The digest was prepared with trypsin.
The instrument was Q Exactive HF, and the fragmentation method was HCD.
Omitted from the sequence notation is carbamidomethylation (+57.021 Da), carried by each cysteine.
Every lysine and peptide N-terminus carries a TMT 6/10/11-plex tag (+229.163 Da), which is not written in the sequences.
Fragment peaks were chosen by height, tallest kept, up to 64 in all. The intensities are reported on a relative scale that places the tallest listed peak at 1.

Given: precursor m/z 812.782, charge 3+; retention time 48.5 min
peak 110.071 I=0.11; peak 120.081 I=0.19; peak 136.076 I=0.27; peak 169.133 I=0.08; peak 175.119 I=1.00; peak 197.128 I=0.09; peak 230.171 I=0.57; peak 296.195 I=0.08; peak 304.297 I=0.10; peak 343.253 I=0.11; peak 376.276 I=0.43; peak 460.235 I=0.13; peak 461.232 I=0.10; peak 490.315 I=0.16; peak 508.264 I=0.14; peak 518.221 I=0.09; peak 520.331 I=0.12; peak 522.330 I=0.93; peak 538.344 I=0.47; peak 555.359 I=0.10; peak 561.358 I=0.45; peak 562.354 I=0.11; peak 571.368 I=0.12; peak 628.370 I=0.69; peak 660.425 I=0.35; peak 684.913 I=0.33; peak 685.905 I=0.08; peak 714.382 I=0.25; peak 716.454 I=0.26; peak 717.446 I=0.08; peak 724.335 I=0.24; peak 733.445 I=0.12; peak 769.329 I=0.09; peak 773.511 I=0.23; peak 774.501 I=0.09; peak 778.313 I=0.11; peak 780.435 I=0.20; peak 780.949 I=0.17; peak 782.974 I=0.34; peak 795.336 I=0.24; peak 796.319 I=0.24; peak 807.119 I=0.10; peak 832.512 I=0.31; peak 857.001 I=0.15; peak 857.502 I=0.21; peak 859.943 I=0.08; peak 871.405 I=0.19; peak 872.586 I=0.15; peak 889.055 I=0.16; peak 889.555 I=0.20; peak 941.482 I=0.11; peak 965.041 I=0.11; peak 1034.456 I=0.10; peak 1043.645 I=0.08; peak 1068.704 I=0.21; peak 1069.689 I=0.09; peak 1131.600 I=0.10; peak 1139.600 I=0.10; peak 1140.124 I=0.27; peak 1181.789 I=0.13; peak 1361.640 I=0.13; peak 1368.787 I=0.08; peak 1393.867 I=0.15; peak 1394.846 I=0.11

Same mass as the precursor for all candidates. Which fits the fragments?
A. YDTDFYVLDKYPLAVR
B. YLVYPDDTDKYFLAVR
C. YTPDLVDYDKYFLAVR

Best fit: A

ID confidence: 99%
Annotated peaks:
- 175.119: y1
- 555.359: y5
- 538.344: y7++
- 857.001: y12++
- 965.041: y14++
- 508.264: b2
- 724.335: b4
- 871.405: b5
- 1034.456: b6
- 1361.640: b9
- 859.943: b10++
- 941.482: b11++
- 1131.600: b15++
- 120.081: F immonium
- 136.076: Y immonium
- 230.171: intact tag
- 857.502: y12++ M+1